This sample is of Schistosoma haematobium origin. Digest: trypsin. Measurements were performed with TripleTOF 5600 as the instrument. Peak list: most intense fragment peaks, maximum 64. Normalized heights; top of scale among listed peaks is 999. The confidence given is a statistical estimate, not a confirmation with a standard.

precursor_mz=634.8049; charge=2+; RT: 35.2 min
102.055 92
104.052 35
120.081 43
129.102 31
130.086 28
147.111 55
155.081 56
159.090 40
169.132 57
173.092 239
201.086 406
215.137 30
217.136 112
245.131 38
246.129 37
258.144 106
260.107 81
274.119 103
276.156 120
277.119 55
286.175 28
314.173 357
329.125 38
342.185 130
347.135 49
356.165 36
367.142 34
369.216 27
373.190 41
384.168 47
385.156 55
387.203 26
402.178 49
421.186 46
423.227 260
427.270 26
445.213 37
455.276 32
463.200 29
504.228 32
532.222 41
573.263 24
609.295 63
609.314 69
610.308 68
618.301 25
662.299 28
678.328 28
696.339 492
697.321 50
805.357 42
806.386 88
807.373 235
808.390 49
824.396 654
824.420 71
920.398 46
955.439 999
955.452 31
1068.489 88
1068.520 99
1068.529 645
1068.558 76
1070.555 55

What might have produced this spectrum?
#1 AELMQSWFEK	99%

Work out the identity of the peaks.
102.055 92 imm. E
104.052 35 imm. M
120.081 43 imm. F
129.102 31 y1-H2O
130.086 28 y1-NH3
147.111 55 y1
155.081 56 none
159.090 40 imm. W
169.132 57 none
173.092 239 a2
201.086 406 b2
215.137 30 none
217.136 112 internal LM-CO
245.131 38 internal LM
246.129 37 none
258.144 106 y2-H2O
260.107 81 internal MQ
274.119 103 internal SW
276.156 120 y2
277.119 55 internal FE
286.175 28 a3
314.173 357 b3
329.125 38 none
342.185 130 none
347.135 49 none
356.165 36 none
367.142 34 none
369.216 27 none
373.190 41 internal LMQ
384.168 47 internal QSW-H2O
385.156 55 none
387.203 26 none
402.178 49 internal QSW
421.186 46 internal SWF
423.227 260 y3
427.270 26 none
445.213 37 b4
455.276 32 none
463.200 29 internal WFE
504.228 32 none
532.222 41 none
573.263 24 b5
609.295 63 y4
609.314 69 none
610.308 68 none
618.301 25 none
662.299 28 none
678.328 28 y5-H2O
696.339 492 y5
697.321 50 none
805.357 42 none
806.386 88 y6-H2O
807.373 235 y6-NH3
808.390 49 none
824.396 654 y6
824.420 71 none
920.398 46 none
955.439 999 y7
955.452 31 none
1068.489 88 none
1068.520 99 y8
1068.529 645 none
1068.558 76 none
1070.555 55 none